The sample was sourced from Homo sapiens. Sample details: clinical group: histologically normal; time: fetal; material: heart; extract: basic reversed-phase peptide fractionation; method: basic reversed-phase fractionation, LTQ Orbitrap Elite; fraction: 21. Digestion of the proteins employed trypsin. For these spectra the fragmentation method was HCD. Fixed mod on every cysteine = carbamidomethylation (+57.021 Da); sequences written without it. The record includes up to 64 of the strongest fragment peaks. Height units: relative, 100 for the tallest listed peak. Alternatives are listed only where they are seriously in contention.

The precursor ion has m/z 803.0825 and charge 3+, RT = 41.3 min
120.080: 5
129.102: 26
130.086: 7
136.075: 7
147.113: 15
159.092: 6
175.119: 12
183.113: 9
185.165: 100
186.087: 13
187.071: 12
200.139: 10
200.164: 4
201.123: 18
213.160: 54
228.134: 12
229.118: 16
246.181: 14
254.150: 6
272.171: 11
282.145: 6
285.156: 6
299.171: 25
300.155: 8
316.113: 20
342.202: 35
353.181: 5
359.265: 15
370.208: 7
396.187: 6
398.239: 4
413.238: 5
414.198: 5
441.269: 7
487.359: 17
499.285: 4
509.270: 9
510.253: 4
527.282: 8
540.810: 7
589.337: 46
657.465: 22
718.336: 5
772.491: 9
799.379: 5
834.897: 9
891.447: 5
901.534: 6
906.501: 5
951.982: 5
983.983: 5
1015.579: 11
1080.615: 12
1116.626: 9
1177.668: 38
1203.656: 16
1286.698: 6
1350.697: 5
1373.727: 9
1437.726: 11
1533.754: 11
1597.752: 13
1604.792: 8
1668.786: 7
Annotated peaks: y1 (147.113) | y2 (246.181) | y3 (359.265) | y4 (487.359) | y6 (657.465) | y7 (772.491) | y8 (901.534) | y9 (1015.579) | y10 (1116.626) | y11 (1203.656) | y12 (1350.697) | y13 (1437.726) | y14 (1597.752) | y14^2 (799.379) | y15 (1668.786) | y15^2 (834.897) | y16^2 (891.447) | y18^2 (983.983) | b2 (213.160) | b3 (342.202) | b4 (441.269) | y1-H2O (129.102) | y1-NH3 (130.086) | y9-H2O^2 (499.285) | y12-CH4SO (1286.698) | y13-CH4SO (1373.727) | y14-CH4SO (1533.754) | y15-CH4SO (1604.792) | y18-CH4SO^2 (951.982) | a2 (185.165) | internal-AN (186.087) | internal-NL-CO (200.139) | internal-VE-CO (201.123) | internal-NL (228.134) | internal-VE (229.118) | internal-EVA-H2O (282.145) | internal-VAN (285.156) | internal-ANL (299.171) | internal-EVA (300.155) | internal-ANLA (370.208) | internal-VANL (398.239) | internal-EVAN (414.198)
Top hit: LVEVANLACSM[Oxidation]STNEDGIKIVK (99%)
Mods: oxidation on M11
Formula: C101H175N27O36S2
Mass error: +5.1 ppm
Share of listed intensity explained: 71%
Bonds covered: 18 of 21
Taxon: Homo sapiens
Precursor neutral mass: 2406.226 Da
Order not fixed by the main ion series: L1-V2, A5-N6, G17-I18